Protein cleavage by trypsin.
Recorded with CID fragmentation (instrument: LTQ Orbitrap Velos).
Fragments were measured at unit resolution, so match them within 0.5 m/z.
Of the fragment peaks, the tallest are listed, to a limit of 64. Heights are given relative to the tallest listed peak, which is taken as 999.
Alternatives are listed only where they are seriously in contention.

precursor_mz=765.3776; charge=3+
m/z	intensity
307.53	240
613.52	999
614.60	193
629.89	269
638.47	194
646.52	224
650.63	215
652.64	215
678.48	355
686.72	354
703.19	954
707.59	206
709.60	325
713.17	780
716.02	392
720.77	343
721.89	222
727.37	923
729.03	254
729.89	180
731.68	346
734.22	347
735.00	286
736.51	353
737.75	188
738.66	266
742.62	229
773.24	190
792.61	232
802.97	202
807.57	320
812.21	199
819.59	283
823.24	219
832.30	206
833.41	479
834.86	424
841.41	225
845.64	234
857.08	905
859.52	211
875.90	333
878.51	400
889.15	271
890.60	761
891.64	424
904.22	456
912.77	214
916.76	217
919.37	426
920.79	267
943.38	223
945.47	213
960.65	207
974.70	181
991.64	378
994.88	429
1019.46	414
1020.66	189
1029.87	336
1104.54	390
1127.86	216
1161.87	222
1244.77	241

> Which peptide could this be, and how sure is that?
MESDRTLSALGNEYNPDILR, probability 0.99

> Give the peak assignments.
307.53,y(5)(2+)
613.52,y(5)
614.60,y(5)+i
638.47,b(12)(2+)
652.64,y(11)(2+)
703.19,b(13)(2+)
727.37,y(6)
731.68,y(13)(2+)
833.41,b(7)
841.41,b(15)(2+)
890.60,y(7)
891.64,y(7)+i
916.76,y(16)(2+)
991.64,b(9)
1019.46,y(8)
1104.54,b(10)

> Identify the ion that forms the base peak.
The peak at m/z 613.52 belongs to y(5), i.e. the last 5 residues (PDILR), charge 1+.

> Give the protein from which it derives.
Helix-turn-helix domain-containing protein (FQA18_03550, A0A558GDY5), residues 1 to 20.

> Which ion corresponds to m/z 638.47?
Ion b(12)(2+) is the peak at m/z 638.47: the first 12 residues (MESDRTLSALGN), charge 2+.

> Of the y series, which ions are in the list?
y5, y6, y7, y8, y11, y13 and y16.